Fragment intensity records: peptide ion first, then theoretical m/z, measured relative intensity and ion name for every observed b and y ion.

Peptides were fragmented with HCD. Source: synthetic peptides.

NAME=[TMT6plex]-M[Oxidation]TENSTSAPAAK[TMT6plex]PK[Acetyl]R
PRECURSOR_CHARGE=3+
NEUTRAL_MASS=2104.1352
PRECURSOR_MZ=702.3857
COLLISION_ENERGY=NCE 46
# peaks
175.119 = 739 = y1
345.224 = 50 = y2
377.206 = 170 = b1
400.271 = 100 = y4^2+
435.790 = 100 = y5^2+
442.277 = 899 = y3
471.308 = 40 = y6^2+
478.253 = 90 = b2
519.835 = 739 = y7^2+
555.353 = 200 = y8^2+
598.869 = 150 = y9^2+
607.296 = 160 = b3
649.393 = 100 = y10^2+
692.909 = 60 = y11^2+
721.339 = 190 = b4
749.931 = 60 = y12^2+
799.535 = 110 = y4
808.371 = 70 = b5
814.452 = 160 = y13^2+
870.572 = 130 = y5
941.609 = 170 = y6
1038.662 = 999 = y7
1109.699 = 170 = y8
1196.731 = 250 = y9
1297.779 = 90 = y10
1384.811 = 50 = y11
1498.854 = 30 = y12

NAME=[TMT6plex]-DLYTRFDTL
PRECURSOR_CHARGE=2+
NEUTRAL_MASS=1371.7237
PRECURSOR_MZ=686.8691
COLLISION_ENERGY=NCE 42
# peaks
132.102 = 90 = y1
233.150 = 200 = y2
345.197 = 999 = b1
439.750 = 360 = b5^2+
458.281 = 689 = b2
495.245 = 10 = y4
513.284 = 50 = b6^2+
570.798 = 829 = b7^2+
621.345 = 779 = b3
651.346 = 50 = y5
722.392 = 220 = b4
752.394 = 60 = y6
915.457 = 180 = y7
1028.541 = 320 = y8

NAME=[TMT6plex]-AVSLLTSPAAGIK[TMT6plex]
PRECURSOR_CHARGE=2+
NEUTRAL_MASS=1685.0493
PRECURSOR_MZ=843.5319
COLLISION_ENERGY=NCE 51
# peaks
301.207 = 999 = b1
376.276 = 280 = y1
400.276 = 589 = b2
487.308 = 899 = b3
489.360 = 50 = y2
546.381 = 90 = y3
600.392 = 340 = b4
617.418 = 70 = y4
688.456 = 30 = y5
713.476 = 120 = b5
785.508 = 50 = y6
814.524 = 40 = b6
872.540 = 10 = y7

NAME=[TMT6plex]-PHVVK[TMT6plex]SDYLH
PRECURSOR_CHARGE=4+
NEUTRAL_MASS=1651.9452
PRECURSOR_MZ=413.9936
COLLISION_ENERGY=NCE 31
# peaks
156.077 = 999 = y1
232.645 = 390 = b2^2+
269.161 = 90 = y2
282.179 = 170 = b3^2+
327.223 = 20 = b1
331.713 = 30 = b4^2+
340.564 = 100 = b5^3+
369.574 = 30 = b6^3+
407.917 = 500 = b7^3+
432.224 = 40 = y3
462.271 = 60 = b8^3+
464.282 = 679 = b2
496.274 = 180 = y6^2+
499.966 = 20 = b9^3+
510.342 = 20 = b5^2+
545.808 = 220 = y7^2+
563.350 = 70 = b3
595.343 = 70 = y8^2+
611.371 = 310 = b7^2+
634.283 = 30 = y5
692.903 = 100 = b8^2+

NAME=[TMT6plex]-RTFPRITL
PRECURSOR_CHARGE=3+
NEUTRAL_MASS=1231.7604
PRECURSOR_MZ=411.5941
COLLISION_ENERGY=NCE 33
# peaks
132.102 = 549 = y1
193.639 = 475 = b1^2+
233.150 = 425 = y2
244.163 = 250 = b2^2+
300.197 = 75 = y5^2+
317.697 = 375 = b3^2+
366.224 = 50 = b4^2+
444.274 = 200 = b5^2+
487.319 = 75 = b2
502.335 = 75 = y4
551.340 = 50 = b7^2+
599.388 = 999 = y5
634.387 = 25 = b3
746.456 = 225 = y6
847.504 = 150 = y7